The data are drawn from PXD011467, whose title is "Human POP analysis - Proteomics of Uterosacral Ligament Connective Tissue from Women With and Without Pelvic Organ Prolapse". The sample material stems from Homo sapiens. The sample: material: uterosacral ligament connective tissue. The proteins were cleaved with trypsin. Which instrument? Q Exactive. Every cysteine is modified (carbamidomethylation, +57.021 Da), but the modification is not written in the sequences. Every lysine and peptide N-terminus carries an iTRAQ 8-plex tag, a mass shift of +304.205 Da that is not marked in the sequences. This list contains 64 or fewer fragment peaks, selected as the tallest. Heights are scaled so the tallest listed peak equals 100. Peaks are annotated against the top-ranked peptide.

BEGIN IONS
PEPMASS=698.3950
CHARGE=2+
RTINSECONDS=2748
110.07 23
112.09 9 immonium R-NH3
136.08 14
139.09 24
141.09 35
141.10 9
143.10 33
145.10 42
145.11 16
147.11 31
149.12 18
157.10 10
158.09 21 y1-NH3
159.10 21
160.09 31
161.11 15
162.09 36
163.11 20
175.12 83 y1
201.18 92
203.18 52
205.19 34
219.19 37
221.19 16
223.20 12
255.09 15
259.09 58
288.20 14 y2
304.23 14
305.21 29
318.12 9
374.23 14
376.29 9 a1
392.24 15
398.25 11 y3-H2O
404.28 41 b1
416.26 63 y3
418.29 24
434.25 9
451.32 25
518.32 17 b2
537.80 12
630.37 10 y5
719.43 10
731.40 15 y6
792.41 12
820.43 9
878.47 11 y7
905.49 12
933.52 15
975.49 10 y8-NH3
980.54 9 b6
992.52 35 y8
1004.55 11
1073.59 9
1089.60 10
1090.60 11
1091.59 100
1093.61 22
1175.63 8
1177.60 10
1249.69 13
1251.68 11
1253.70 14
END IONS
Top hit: VNFTVDQIR - very strong
Chemical formula: C55[13C]7H102N17[15N]O18; Precursor mass error: -5.0 ppm; Intensity explained: 24%; Backbone bonds with an ion: 7 of 8; Precursor neutral mass: 1394.775 Da